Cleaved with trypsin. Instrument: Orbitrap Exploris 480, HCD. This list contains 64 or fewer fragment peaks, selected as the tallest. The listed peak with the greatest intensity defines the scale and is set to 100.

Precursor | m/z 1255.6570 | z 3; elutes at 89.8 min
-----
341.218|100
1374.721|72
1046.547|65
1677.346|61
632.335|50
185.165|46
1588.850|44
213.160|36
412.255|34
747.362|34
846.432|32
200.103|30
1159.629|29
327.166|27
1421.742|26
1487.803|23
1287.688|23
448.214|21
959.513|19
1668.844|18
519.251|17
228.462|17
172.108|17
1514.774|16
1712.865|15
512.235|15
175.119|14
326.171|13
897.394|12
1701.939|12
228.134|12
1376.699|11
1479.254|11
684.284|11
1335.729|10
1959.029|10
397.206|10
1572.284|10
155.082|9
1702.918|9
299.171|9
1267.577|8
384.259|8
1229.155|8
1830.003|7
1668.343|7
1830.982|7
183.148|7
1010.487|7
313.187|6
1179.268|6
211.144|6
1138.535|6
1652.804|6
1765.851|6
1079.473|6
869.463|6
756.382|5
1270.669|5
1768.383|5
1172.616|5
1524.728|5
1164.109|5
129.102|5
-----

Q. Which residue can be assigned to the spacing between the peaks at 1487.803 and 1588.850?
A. The residue matching the gap of 101.047 is threonine (T), residue mass 101.048.

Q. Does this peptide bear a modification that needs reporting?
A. No modifications to list.

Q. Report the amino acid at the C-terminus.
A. R, arginine.

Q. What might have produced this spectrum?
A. LVQAPLDADGDNVLQEKEQITISQLSLVDLAGSER (0.99)

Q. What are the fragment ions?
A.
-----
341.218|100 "b3"
1374.721|72 "y13"
1046.547|65 "y10"
1677.346|61 "y31(2+)"
632.335|50 "y6"
185.165|46 "a2"
1588.850|44 "y15"
213.160|36 "b2"
412.255|34 "b4"
747.362|34 "y7"
846.432|32 "y8"
200.103|30 "QA internal"
1159.629|29 "y11"
327.166|27 "unassigned"
1421.742|26 "unassigned"
1487.803|23 "y14"
1287.688|23 "y12"
448.214|21 "y4"
959.513|19 "y9"
1668.844|18 "y31-17(2+)"
519.251|17 "y5"
228.462|17 "unassigned"
172.108|17 "QA-28 internal"
1514.774|16 "y28(2+)"
1712.865|15 "y32(2+)"
512.235|15 "PLDAD internal"
175.119|14 "y1"
326.171|13 "PLD internal"
897.394|12 "unassigned"
1701.939|12 "y16"
228.134|12 "VQ internal"
1376.699|11 "unassigned"
1479.254|11 "y27(2+)"
684.284|11 "unassigned"
1335.729|10 "unassigned"
1959.029|10 "y18"
397.206|10 "APLD internal"
1572.284|10 "y29(2+)"
155.082|9 "unassigned"
1702.918|9 "unassigned"
299.171|9 "VQA internal"
1267.577|8 "unassigned"
384.259|8 "a4"
1229.155|8 "y22(2+)"
1830.003|7 "y17"
1668.343|7 "y31-18(2+)"
1830.982|7 "unassigned"
183.148|7 "PL-28 internal"
1010.487|7 "unassigned"
313.187|6 "unassigned"
1179.268|6 "unassigned"
211.144|6 "PL internal"
1138.535|6 "unassigned"
1652.804|6 "unassigned"
1765.851|6 "unassigned"
1079.473|6 "unassigned"
869.463|6 "unassigned"
756.382|5 "unassigned"
1270.669|5 "y12-17"
1768.383|5 "y33-17(2+)"
1172.616|5 "y21(2+)"
1524.728|5 "unassigned"
1164.109|5 "y21-17(2+)"
129.102|5 "unassigned"
-----